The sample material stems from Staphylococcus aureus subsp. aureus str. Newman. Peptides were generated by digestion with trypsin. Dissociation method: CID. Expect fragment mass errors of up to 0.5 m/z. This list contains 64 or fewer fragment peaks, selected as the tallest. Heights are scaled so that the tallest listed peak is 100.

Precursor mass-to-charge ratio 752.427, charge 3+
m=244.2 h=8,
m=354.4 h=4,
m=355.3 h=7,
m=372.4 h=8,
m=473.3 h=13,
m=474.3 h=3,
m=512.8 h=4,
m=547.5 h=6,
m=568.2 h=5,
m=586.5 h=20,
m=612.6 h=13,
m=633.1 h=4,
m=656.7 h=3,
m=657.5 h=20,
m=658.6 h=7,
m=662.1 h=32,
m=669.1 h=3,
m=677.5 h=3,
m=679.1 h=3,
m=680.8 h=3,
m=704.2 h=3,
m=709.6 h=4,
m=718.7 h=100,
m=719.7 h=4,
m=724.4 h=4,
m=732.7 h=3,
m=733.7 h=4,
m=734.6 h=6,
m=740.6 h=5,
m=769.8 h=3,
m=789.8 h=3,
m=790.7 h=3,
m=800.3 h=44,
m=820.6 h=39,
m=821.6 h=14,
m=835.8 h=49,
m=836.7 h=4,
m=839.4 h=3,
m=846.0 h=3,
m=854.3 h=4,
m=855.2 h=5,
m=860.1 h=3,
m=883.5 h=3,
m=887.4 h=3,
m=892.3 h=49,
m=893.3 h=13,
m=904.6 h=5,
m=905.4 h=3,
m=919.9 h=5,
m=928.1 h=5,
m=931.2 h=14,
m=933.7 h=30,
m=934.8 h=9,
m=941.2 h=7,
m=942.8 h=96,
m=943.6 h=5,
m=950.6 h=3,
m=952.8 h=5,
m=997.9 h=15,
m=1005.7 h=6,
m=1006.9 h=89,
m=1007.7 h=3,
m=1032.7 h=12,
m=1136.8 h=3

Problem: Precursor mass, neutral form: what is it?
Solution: It comes to 2254.259 Da, via (m/z − 1.00728) × 3.

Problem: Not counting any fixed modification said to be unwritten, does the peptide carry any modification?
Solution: No, there is none to report.

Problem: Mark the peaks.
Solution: 244.2 [y(2) +PK]; 372.4 [y(3) +Q]; 473.3 [y(4) +T]; 586.5 [y(5) +L]; 657.5 [y(6) +A]; 820.6 [y(7) +Y]; 933.7 [y(8) +L]; 1032.7 [y(9) +V]; 724.4 [b(6)]; 952.8 [b(8) +DI]; 612.6 [b(11)^2 +AEA]; 662.1 [b(12)^2 +V]; 718.7 [b(13)^2 +L]; 800.3 [b(14)^2 +Y]; 835.8 [b(15)^2 +A]; 892.3 [b(16)^2 +L]; 942.8 [b(17)^2 +T]; 1006.9 [b(18)^2 +Q]; 1005.7 [b(9)-18]; 997.9 [b(18)-18^2]; 474.3 [y(4)+i]; 658.6 [y(6)+i]; 821.6 [y(7)+i]; 934.8 [y(8)+i]

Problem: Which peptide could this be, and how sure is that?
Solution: KKLEPQDIAEAVLYALTQPK (prob. 99%)

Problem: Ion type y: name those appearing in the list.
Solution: y2, y3, y4, y5, y6, y7, y8 and y9.

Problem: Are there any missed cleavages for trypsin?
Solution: Yes: after K1 and K2 (2 in all).